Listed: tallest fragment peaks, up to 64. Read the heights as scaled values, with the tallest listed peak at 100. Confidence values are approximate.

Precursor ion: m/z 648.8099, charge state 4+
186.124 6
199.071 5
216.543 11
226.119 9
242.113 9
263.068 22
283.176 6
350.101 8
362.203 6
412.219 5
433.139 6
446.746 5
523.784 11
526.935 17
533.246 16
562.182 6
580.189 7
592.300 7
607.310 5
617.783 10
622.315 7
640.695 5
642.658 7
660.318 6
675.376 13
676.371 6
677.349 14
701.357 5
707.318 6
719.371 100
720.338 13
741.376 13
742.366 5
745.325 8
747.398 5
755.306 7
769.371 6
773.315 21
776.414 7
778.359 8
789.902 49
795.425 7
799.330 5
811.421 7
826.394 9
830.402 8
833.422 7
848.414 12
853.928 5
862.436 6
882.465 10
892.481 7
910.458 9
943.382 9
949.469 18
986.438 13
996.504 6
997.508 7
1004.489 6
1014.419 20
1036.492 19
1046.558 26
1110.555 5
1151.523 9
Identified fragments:
* 795.425 = y9+
* 892.481 = y10+
* 446.746 = y10++
* 1046.558 = y12+
* 523.784 = y12++
* 677.349 = y15++
* 741.376 = y17++
* 789.902 = y18++
* 526.935 = y18+++
* 853.928 = y20++
* 910.458 = y21++
* 607.310 = y21+++
* 773.315 = b8+
* 943.382 = b10+
* 1014.419 = b11+
* 1151.523 = b26++
* 186.124 = y2-H2O+
* 755.306 = b8-H2O+
* 745.325 = a8+
* 226.119 = int GAP
* 242.113 = int P[Oxidation]GA
* 533.246 = int PGAP[Oxidation]GH
Suggested sequence: GDRGENGSP[Oxidation]GAPGAP[Oxidation]GHPGPPGPVGPSGK
Estimated probability: 40%
Competing matches: something unlisted, 60%

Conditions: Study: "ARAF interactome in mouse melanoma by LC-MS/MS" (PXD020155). The sample was obtained from Mus musculus. Sample conditions: strain: NRAS-mutated mouse melanoma cells; material: cultured melanoma cells; medium: HAM F-12 with 10% fetal bovine serum; extract: anti-ARAF immunoprecipitation, on-bead tryptic digest. The digesting enzyme was trypsin. The measurements used Q Exactive HF-X as the mass spectrometer and HCD for fragmentation.